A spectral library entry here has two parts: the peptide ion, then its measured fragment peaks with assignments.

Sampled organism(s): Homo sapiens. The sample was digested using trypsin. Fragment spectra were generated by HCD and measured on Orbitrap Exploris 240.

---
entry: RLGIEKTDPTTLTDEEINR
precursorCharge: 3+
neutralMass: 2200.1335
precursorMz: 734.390
mz: [101.071, 102.055, 110.071, 120.081, 129.102, 130.086, 136.076, 147.113, 159.091, 171.112, 175.118, 185.165, 187.144, 197.128, 199.107, 213.160, 215.138, 225.124, 229.118, 231.098, 240.134, 276.134, 282.144, 289.044, 289.162, 294.181, 326.169, 440.297, 457.256, 531.292, 569.337, 586.368, 589.320, 597.827, 606.831, 644.822, 653.303, 654.366, 660.326, 663.378, 668.338, 688.851, 702.365, 722.707, 726.342, 726.846, 728.367, 728.712, 731.344, 748.356, 775.357, 776.582, 824.376, 876.402, 913.505, 989.488, 1024.510, 1090.535, 1092.499, 1173.539, 1254.586, 1288.633, 1289.626, 1290.602]
intensity: [12, 23, 17, 27, 86, 13, 30, 25, 14, 14, 27, 21, 13, 16, 23, 13, 34, 10, 11, 11, 10, 20, 12, 20, 11, 75, 11, 11, 48, 16, 21, 12, 12, 12, 12, 20, 18, 13, 43, 11, 37, 15, 100, 13, 11, 14, 18, 23, 19, 14, 35, 10, 21, 84, 71, 31, 11, 34, 11, 11, 12, 14, 20, 11]
label: [null, "E immonium", null, null, null, null, null, null, null, null, "y1", null, null, null, null, null, null, null, null, null, null, null, null, null, "y2", null, null, "b4", "b8 2+", "y4", "b5", null, null, "b11-H2O 2+", "b11 2+", "y11 2+", null, "b12-H2O 2+", "y5", "b12 2+", null, null, null, null, null, null, null, "prec-NH3 3+", null, null, "y6", null, null, "y7", "b8", "y8", null, "y9", null, null, null, "y11", "y11 iso1", null]
Estimated confidence: 90%

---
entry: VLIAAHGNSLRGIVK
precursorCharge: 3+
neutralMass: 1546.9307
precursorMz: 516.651
mz: [101.071, 102.055, 110.071, 115.086, 120.081, 129.102, 130.086, 136.076, 145.097, 147.112, 157.133, 158.092, 175.119, 185.129, 185.164, 199.180, 200.139, 209.103, 213.159, 215.138, 227.175, 246.180, 280.139, 301.140, 333.185, 365.228, 396.082, 404.223, 408.236, 416.285, 445.933, 446.265, 468.264, 472.283, 475.268, 476.767, 489.265, 505.272, 531.811, 532.801, 538.802, 540.817, 545.812, 558.816, 559.310, 567.823, 576.335, 594.340, 595.338, 602.851, 603.348, 604.347, 611.852, 618.354, 651.885, 652.382, 665.807, 668.394, 724.936, 815.466, 886.536, 926.541, 943.569, 1080.612]
intensity: [8, 6, 51, 7, 23, 90, 21, 12, 6, 32, 20, 6, 21, 18, 100, 15, 7, 10, 56, 6, 6, 11, 10, 27, 8, 10, 8, 18, 8, 6, 6, 7, 6, 6, 6, 8, 12, 28, 14, 6, 8, 68, 14, 8, 8, 6, 38, 6, 13, 7, 8, 9, 56, 10, 8, 9, 12, 53, 18, 9, 10, 8, 49, 8]
label: [null, null, "H immonium", null, null, "y1-H2O", "y1-NH3", null, null, "y1", "int. IA-CO", null, null, "int. IA", "a2", "int. LI-CO", null, "int. AH", "b2", null, "int. LI", "y2", "int. AAH", null, null, null, null, null, "y12 3+", "y4", "y13 3+", "y13 3+ iso1", null, "y9 2+", null, null, null, null, "y10-H2O 2+", null, null, "y10 2+", null, null, null, "y11-NH3 2+", "y11 2+", null, "b12 2+", "y12-H2O 2+", "y12-H2O 2+ iso1", null, "y12 2+", null, "b13 2+", "b13 2+ iso1", null, "y13 2+", "y14 2+", null, "y8", "y9-NH3", "y9", null]
Estimated confidence: 99%

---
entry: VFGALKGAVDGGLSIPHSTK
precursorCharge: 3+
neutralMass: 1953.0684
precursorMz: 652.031
mz: [110.071, 120.081, 129.102, 130.086, 136.076, 143.118, 147.113, 166.060, 173.128, 175.119, 201.123, 219.149, 228.134, 233.165, 235.119, 242.185, 247.144, 276.134, 283.174, 285.154, 304.165, 322.150, 335.191, 375.203, 423.195, 472.250, 482.307, 488.288, 533.285, 551.292, 569.303, 581.642, 581.979, 585.300, 597.367, 607.332, 610.402, 627.838, 629.269, 682.391, 698.383, 712.392, 733.899, 734.398, 744.435, 769.419, 773.459, 826.437, 827.411, 845.956, 854.471, 859.460, 882.503, 928.006, 928.505, 929.482, 939.518, 940.520, 996.549, 1043.495, 1072.576, 1111.570, 1338.698, 1339.682]
intensity: [15, 69, 59, 4, 17, 6, 10, 4, 8, 5, 5, 54, 4, 6, 21, 4, 14, 7, 3, 11, 6, 5, 15, 5, 4, 11, 16, 4, 3, 15, 100, 6, 7, 4, 4, 5, 6, 4, 5, 8, 5, 4, 5, 5, 9, 30, 7, 4, 4, 4, 10, 6, 4, 3, 6, 3, 5, 6, 8, 4, 13, 6, 9, 6]
label: ["H immonium", "F immonium", "y1-H2O", "y1-NH3", null, null, "y1", null, "int. LS-CO", null, "int. LS", "a2", "int. GAV", null, "int. PH", "int. LK", "b2", "int. FGA", null, "y5 2+", "b3", "int. PHS", "y3", "b4", "int. PHST", "y4", null, "b5", null, "y5-H2O", "y5", null, null, null, null, null, null, "b14-H2O 2+", null, "y6", null, null, "y15 2+", "y15 2+ iso1", "b8", "y7", null, null, null, "y18-NH3 2+", "y18 2+", null, "y8", "y19 2+", "y19 2+ iso1", null, "y9", "b10-H2O", "y10", null, "b12", "y11", "y14", null]
Estimated confidence: 99%

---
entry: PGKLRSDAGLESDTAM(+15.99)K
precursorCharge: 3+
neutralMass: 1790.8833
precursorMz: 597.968
mz: [101.071, 102.055, 110.071, 127.087, 129.102, 130.086, 143.118, 147.112, 155.081, 162.795, 167.055, 175.119, 230.149, 241.091, 246.181, 251.149, 256.129, 287.007, 289.005, 294.148, 300.064, 301.059, 302.057, 356.072, 357.068, 358.066, 365.182, 377.714, 398.240, 402.232, 413.230, 413.733, 441.743, 466.233, 477.002, 484.287, 498.286, 562.806, 570.630, 576.637, 576.967, 581.254, 592.300, 604.290, 606.311, 651.168, 663.830, 668.294, 714.354, 723.369, 723.858, 733.324, 754.416, 788.414, 791.889, 797.328, 815.914, 825.455, 849.434, 882.480, 950.374, 969.876, 995.547, 1188.047]
intensity: [10, 18, 18, 11, 100, 18, 9, 42, 13, 11, 22, 21, 15, 17, 9, 15, 15, 21, 11, 19, 10, 20, 10, 15, 43, 46, 10, 25, 29, 16, 9, 10, 18, 17, 31, 35, 45, 32, 12, 36, 47, 12, 11, 27, 12, 11, 21, 35, 15, 11, 11, 19, 14, 11, 11, 23, 43, 13, 10, 35, 17, 10, 11, 10]
label: [null, "E immonium", null, "a2", "y1-H2O", "y1-NH3", null, "y1", "b2", null, null, null, "y2-CH4SO", null, null, null, null, null, null, "y2", null, null, null, null, null, null, "y3", "b7 2+", null, "y4-CH4SO", "b8 2+", null, "b9 2+", "y4", null, null, "b10 2+", "b11 2+", null, "prec-CH4SO 3+", "prec-CH4SO 3+ iso1", "y5", "prec-NH3 3+", "y6-CH4SO", "b12 2+", null, "b13 2+", "y6", "b14 2+", null, null, null, "b7", null, null, "y7", null, "b8", null, "b9", null, null, "b10", null]
Estimated confidence: 99%

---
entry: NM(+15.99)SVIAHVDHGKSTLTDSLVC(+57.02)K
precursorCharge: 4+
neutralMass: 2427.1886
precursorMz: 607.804
mz: [101.071, 110.072, 120.081, 129.102, 130.087, 133.043, 136.076, 147.113, 159.113, 167.055, 170.092, 171.077, 175.118, 181.061, 182.068, 187.107, 198.087, 209.055, 214.119, 225.043, 239.094, 240.094, 245.059, 251.067, 262.085, 299.062, 307.143, 406.213, 430.174, 430.227, 524.277, 543.706, 568.535, 572.790, 573.043, 576.733, 578.786, 585.238, 598.249, 599.633, 599.969, 623.316, 623.650, 650.910, 661.013, 661.342, 694.366, 705.365, 721.353, 723.039, 723.374, 739.371, 772.391, 781.398, 798.374, 822.404, 830.927, 831.433, 899.451, 934.458, 935.473, 1087.554, 1123.573, 2115.584]
intensity: [12, 47, 26, 85, 19, 13, 37, 36, 33, 23, 35, 12, 16, 78, 24, 28, 22, 17, 15, 36, 52, 19, 16, 14, 38, 20, 100, 44, 14, 14, 13, 17, 16, 17, 15, 14, 15, 43, 26, 12, 20, 12, 15, 12, 14, 23, 15, 11, 55, 12, 50, 14, 16, 14, 12, 52, 11, 14, 22, 24, 29, 11, 15, 12]
label: [null, "H immonium", null, "y1-H2O", "y1-NH3", "C(cam) immonium", null, "y1", null, null, null, null, null, null, null, null, "b2-CH4SO", null, null, null, null, null, "b2-NH3", null, "b2", null, "y2", "y3", "b4-H2O", null, null, null, null, null, null, null, null, null, null, "y16 3+", "y16 3+ iso1", "y17 3+", "y17 3+ iso1", null, "y18 3+", "y18 3+ iso1", null, "b7-CH4SO", "y6", "y20 3+", "y13 2+", null, null, null, null, "y7", null, null, null, "y17 2+", "y8", null, "y10", null]
Estimated confidence: 99%